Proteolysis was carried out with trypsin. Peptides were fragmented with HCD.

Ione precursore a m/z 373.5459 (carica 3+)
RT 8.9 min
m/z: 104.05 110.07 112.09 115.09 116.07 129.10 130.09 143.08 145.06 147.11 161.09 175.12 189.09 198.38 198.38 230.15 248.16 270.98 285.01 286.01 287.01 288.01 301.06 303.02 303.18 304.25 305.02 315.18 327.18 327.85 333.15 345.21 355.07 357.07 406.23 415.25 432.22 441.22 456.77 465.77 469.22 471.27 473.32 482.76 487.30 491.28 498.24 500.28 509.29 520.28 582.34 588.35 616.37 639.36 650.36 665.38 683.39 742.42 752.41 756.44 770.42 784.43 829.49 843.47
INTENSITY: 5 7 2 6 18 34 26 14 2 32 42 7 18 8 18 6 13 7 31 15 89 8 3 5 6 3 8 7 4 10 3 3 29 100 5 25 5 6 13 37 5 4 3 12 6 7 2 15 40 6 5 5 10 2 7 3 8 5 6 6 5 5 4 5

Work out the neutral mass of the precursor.
That works out to 1117.616 Da: (m/z − 1.00728) × 3.

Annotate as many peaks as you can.
147.11 y1; 248.16 y2; 406.23 y4; 616.37 y6; 829.49 y8; 415.25 y8^2; 465.77 y9^2; 509.29 y10^2; 189.09 b2; 770.42 b8; 129.10 y1-H2O; 130.09 y1-NH3; 230.15 y2-H2O; 116.07 y2-NH3^2; 456.77 y9-H2O^2; 500.28 y10-H2O^2; 752.41 b8-H2O; 161.09 a2; 742.42 a8; 315.18 TGR internal; 112.09 imm R-NH3

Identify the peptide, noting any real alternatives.
TSTGRPLGTTK (prob. 99%)

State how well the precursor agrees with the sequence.
Taking 373.5437 as the calculated m/z, the error equals +6.0 ppm.

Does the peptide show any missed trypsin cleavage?
Missed sites: 0.

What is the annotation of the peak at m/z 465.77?
m/z 465.77: y9^2, the last 9 residues (TGRPLGTTK), charge 2+.